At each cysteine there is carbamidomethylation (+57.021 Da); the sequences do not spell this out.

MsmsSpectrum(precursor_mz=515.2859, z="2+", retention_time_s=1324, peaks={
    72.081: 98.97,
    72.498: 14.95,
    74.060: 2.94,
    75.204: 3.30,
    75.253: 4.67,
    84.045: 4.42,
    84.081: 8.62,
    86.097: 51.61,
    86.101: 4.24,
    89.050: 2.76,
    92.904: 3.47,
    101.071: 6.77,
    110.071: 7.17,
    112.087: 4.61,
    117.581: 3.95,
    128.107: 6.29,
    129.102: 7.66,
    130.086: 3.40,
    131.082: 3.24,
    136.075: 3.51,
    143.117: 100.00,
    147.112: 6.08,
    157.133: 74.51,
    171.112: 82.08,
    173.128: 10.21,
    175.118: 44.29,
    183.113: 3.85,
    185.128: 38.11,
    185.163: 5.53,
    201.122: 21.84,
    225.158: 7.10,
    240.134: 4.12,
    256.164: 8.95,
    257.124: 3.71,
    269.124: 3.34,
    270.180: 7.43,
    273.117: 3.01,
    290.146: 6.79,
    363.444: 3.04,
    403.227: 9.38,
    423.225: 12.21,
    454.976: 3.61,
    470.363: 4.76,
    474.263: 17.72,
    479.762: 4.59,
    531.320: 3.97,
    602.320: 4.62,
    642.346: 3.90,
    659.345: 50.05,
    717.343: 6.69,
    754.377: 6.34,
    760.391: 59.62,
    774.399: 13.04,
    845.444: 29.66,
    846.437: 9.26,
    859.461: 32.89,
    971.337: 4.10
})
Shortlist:
  AVVTGQAIDR, 0.99
Mods: none
Formula: C43H76N14O15
Calculated monoisotopic mass: 1028.5615 Da
Explained intensity: 78%
Bonds covered: 9 of 9
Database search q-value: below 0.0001
Protein match: PorV/PorQ family protein (NITMOv2_2288, A0A0K2GCV8)
Organism: Nitrospira moscoviensis
Observed mass: 1028.557 Da
Residues whose order the peaks leave open: none
What each peak is: 72.081 imm. V | 74.060 imm. T | 84.045 imm. Q-NH3 | 86.097 imm. L/I | 101.071 imm. Q | 112.087 imm. R-NH3 | 143.117 a2 | 157.133 internal AI-CO | 171.112 b2 | 173.128 internal VT-CO | 175.118 y1 | 183.113 internal VT-H2O | 185.128 internal AI | 201.122 internal VT | 257.124 internal GQA | 270.180 b3 | 273.117 y2-NH3 | 290.146 y2 | 403.227 y3 | 474.263 y4 | 479.762 y9^2 | 602.320 y5 | 659.345 y6 | 760.391 y7 | 859.461 y8

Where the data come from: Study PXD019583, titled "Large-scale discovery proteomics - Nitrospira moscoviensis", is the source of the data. The sample originates from Nitrospira moscoviensis. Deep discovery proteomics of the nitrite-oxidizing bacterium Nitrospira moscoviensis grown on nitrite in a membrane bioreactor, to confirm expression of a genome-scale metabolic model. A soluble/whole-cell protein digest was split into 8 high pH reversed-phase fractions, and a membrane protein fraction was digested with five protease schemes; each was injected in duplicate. Sample conditions: run type: fraction series; strain: M-1; genome: NZ_CP011801.1; material: cells; medium: NOB mineral salts medium with nitrite; setting: membrane bioreactor, steady state; extract: soluble protein fraction, high pH reversed-phase fractionated; fraction: high pH fraction 8. Proteins were digested with trypsin. The spectra were recorded on Q Exactive.